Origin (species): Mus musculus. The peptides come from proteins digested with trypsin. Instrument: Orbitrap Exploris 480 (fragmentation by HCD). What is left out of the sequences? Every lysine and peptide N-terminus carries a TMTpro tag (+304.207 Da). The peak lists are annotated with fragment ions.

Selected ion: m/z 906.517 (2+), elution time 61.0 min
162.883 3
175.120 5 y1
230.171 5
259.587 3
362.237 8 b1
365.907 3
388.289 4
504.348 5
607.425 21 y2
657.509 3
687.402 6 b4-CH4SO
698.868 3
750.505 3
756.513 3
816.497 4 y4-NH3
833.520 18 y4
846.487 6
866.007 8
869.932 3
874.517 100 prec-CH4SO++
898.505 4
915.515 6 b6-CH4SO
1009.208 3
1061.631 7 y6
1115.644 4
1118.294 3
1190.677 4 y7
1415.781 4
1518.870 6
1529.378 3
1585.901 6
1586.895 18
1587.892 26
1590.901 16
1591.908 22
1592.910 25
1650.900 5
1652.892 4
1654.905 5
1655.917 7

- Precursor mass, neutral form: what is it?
  That works out to 1811.019 Da: (m/z − 1.00728) × 2.

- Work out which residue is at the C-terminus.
  Arginine, i.e. R.

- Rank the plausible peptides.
  GM[Oxidation]IEVEPEKR (very strong, 99%)